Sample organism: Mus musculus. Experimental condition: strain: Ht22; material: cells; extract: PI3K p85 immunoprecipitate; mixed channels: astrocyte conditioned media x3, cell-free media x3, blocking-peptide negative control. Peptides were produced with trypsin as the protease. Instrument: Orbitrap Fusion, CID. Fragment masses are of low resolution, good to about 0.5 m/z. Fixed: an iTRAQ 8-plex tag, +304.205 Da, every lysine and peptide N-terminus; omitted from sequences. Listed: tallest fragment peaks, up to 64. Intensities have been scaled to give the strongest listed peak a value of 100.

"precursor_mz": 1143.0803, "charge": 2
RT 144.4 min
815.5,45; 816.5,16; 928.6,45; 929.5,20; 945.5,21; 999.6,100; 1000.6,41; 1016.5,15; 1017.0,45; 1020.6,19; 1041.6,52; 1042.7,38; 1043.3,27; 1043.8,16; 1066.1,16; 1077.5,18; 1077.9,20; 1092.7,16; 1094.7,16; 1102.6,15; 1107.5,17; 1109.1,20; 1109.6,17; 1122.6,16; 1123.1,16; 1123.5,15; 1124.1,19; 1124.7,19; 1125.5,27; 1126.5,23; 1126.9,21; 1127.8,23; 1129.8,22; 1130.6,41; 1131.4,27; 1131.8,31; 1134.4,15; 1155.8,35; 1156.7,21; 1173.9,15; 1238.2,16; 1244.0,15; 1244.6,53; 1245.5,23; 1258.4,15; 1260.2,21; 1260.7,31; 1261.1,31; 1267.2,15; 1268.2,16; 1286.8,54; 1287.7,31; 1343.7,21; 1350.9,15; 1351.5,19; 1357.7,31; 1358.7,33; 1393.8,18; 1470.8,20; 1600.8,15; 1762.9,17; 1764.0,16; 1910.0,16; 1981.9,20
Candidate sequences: {"AFYEILNMPNLNEEQR": "probable, 90%"}
PTMs: only the fixed ones
Chemical formula: C94[13C]7H157N26[15N]O31S
Calculated mass: 2284.1465 Da
Mass error: -0.2 ppm
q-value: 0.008
Organism: Staphylococcus aureus
Neutral mass: 2284.146 Da
Cleavage: one end was not made by the enzyme
Interpreted peaks: 815.5 (b4) | 816.5 (b4 iso1) | 928.6 (b5) | 929.5 (b5 iso1) | 999.6 (y8) | 1000.6 (y8 iso1) | 1041.6 (b6) | 1042.7 (b6 iso1) | 1127.8 (a7) | 1130.6 (y9) | 1134.4 (prec-18^2) | 1155.8 (b7) | 1156.7 (b7 iso1) | 1244.6 (y10) | 1245.5 (y10 iso1) | 1286.8 (b8) | 1287.7 (b8 iso1) | 1357.7 (y11) | 1358.7 (y11 iso1) | 1470.8 (y12) | 1762.9 (y14) | 1764.0 (y14 iso1) | 1910.0 (y15)